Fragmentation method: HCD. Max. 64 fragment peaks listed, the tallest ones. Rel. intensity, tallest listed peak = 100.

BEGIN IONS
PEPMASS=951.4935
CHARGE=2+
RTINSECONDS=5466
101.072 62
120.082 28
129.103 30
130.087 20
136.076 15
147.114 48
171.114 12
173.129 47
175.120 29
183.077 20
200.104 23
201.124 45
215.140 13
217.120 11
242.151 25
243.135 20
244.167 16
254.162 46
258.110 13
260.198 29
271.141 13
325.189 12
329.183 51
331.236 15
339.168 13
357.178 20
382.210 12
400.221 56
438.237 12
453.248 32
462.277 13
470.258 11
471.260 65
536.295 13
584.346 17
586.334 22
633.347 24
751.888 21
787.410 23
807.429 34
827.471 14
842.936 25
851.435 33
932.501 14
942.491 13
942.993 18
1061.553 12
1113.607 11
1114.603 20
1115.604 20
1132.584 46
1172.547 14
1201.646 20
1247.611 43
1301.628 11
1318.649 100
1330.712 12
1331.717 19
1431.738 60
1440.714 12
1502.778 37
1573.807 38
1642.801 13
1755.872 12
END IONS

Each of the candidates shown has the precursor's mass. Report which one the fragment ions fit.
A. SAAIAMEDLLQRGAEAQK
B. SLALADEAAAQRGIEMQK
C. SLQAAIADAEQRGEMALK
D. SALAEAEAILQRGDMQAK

Option C: SLQAAIADAEQRGEMALK.

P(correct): 0.99
Explained peaks: 1318.649 (y12), 471.260 (b5), 101.072 (Imm-Q), 1431.738 (y13), 400.221 (b4), 329.183 (b3), 147.114 (y1), 173.129 (a2), 1132.584 (y10), 201.124 (b2), 1247.611 (y11), 1573.807 (y15), 1502.778 (y14), 851.435 (y16++), 453.248 (b5-H2O), 129.103 (y1-H2O), 260.198 (y2), 242.151 (int(LQ)), 787.410 (y15++), 200.104 (int(QA)), 751.888 (y14++), 130.087 (y1-NH3), 942.993 (prec-H2O++ M+1), 584.346 (b6), 331.236 (y3), 932.501 (y8), 271.141 (int(QAA)), 1642.801 (b16), 462.277 (y4), 258.110 (int(EQ)), 942.491 (prec-H2O++), 382.210 (b4-H2O), 1755.872 (b17), 1061.553 (y9), 1440.714 (b14), 1301.628 (y12-NH3)